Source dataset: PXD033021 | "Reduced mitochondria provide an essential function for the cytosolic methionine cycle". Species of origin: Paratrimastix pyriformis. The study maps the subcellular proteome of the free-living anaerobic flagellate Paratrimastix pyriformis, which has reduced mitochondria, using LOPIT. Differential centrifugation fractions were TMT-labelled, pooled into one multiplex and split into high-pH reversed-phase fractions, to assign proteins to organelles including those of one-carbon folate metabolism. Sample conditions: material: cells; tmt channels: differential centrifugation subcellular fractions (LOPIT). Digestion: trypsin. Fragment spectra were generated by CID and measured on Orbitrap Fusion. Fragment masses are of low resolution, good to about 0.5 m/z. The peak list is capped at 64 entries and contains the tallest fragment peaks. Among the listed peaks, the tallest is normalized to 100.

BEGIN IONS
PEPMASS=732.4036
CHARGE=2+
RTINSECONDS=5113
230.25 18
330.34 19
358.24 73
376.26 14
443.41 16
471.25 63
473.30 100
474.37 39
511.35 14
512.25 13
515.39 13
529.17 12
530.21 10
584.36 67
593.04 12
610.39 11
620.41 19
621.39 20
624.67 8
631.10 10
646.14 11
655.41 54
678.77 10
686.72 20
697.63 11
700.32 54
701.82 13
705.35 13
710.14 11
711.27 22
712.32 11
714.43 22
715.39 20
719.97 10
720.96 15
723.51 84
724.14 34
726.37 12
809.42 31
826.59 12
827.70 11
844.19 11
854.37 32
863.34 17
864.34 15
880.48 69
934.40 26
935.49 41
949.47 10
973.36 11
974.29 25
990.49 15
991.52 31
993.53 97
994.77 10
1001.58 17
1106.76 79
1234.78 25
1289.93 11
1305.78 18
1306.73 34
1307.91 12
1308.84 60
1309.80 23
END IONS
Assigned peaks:
y4: 610.39
y6: 809.42
y7: 880.48
y8: 993.53
y9: 1106.76
b1: 358.24
b2: 471.25
b3: 584.36
b4: 655.41
b5: 726.37
b7: 1001.58
a1: 330.34
a2: 443.41
a6: 826.59
p-H2O^2: 723.51
Likeliest peptide: [TMT6plex]-QIIAAQFC[Carbamidomethyl]QR, 99%
Molecular formula: C61[13C]4H107N18[15N]O17S
Calculated monoisotopic mass: 1462.7918 Da
Mass error: +0.6 ppm
Explained intensity: 41%
Backbone bonds with an ion: 7 of 9
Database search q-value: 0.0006
Protein's organism: Paratrimastix pyriformis